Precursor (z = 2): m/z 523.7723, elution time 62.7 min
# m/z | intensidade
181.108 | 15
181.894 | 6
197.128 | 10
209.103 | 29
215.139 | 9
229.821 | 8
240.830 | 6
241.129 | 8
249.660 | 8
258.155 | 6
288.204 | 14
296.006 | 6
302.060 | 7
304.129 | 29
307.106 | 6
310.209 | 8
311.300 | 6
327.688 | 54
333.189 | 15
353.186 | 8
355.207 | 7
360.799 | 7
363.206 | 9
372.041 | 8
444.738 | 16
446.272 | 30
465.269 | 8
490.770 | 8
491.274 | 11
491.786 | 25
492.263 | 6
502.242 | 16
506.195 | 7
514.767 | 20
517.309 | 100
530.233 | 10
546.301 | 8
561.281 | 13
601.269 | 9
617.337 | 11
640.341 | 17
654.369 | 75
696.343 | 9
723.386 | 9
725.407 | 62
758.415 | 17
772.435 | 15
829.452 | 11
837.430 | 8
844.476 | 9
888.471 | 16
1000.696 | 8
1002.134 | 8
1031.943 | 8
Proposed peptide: GTYAHAISAR
Assignment confidence: confident, 99%
Molecular formula: C45H71N15O14
Theoretical neutral mass: 1045.5305 Da
Precursor error: -0.4 ppm
Intensity explained: 60%
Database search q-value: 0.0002
From protein: Methylthioribose-1-phosphate isomerase (mtnA, Q8KBH1)
Location: 258-267
Taxon: Chlorobaculum tepidum
Neutral mass: 1045.530 Da
Order taken from the database: G1-T2, S8-R10
Peak labels:
AH-28 internal	181.108
AH internal	209.103
b3-18	304.129
y6^2	327.688
y3	333.189
y7^2	363.206
y8^2	444.738
y4	446.272
a5	502.242
precursor-18^2	514.767
y5	517.309
b5	530.233
b6	601.269
y6	654.369
b7-18	696.343
y7	725.407
y8	888.471

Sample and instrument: The sample material stems from Chlorobaculum tepidum TLS. Recorded for this sample: material: whole cell lysate; time: 40 hours post incubation. The digesting enzyme was trypsin. The fragments were produced by HCD.